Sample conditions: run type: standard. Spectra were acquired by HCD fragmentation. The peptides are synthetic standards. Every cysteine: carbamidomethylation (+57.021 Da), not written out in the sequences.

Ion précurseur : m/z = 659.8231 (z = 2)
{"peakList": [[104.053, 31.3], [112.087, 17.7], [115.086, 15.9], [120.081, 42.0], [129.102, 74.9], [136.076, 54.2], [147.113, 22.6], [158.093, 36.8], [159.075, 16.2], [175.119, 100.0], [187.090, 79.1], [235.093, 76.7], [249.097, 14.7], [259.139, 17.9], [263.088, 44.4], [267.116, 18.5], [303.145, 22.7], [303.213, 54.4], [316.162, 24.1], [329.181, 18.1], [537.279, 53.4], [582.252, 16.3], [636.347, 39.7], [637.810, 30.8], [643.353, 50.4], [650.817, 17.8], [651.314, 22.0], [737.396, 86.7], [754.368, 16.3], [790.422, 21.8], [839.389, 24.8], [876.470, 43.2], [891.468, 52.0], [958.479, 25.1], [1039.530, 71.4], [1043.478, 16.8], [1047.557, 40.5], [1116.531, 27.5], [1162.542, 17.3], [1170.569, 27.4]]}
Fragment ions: 104.053 immonium M, 112.087 immonium R-NH3, 120.081 immonium F, 136.076 immonium Y, 158.093 y1-NH3, 159.075 int. GT, 175.119 y1, 235.093 a2, 259.139 y2-NH3, 263.088 b2, 316.162 y3-NH3, 537.279 y5, 582.252 b4, 636.347 y6, 650.817 p-H2O 2+, 651.314 p-NH3 2+, 737.396 y7, 839.389 b7, 876.470 y8-NH3, 1039.530 y9-NH3, 1043.478 b9, 1170.569 y10-NH3
Likeliest peptide: MMYRTVGFGTR (near certain, 99%)
Mods: none
Chemical formula: C57H91N17O15S2
Theoretical neutral mass: 1317.6322 Da
Share of listed intensity explained: 59%
Bond coverage: 7 of 10
Measured neutral mass: 1317.632 Da
Order not shown by the fragments: Y3-R4, F8-G9